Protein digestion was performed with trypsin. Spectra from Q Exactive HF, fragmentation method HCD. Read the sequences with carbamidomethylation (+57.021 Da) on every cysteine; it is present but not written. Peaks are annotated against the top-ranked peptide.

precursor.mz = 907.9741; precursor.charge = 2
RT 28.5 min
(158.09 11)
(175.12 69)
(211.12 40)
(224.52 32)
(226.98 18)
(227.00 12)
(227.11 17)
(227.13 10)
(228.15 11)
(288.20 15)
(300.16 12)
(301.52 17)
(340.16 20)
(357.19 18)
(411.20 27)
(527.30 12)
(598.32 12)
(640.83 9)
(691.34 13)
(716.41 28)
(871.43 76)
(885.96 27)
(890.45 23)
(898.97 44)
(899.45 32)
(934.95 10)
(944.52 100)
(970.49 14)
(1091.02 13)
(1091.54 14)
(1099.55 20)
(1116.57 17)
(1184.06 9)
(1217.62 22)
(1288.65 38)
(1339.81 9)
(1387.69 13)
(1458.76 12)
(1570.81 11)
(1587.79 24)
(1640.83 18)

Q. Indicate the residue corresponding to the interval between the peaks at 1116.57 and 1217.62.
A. The gap comes to 101.05. The residue that fits is threonine (T), residue mass 101.05.

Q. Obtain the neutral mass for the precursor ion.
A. Evaluating 2 × (m/z − 1.00728) gives 1813.934 Da.

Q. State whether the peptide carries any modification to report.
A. None to report.

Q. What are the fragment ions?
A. 158.09: y1-NH3, 175.12: y1, 211.12: b2-NH3, 228.15: b2, 300.16: y3-NH3, 340.16: b3-NH3, 357.19: b3, 411.20: b4-NH3, 527.30: b5, 598.32: b6, 691.34: b14-H2O++, 716.41: y7, 871.43: b9, 898.97: prec-H2O++, 899.45: prec-NH3++, 944.52: y9, 970.49: b10, 1099.55: b11, 1116.57: y11, 1217.62: y12, 1288.65: y13, 1458.76: y15, 1587.79: y16, 1640.83: b17

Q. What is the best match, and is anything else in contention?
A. AREAVATGDVEQATVAAR (confidence 99%)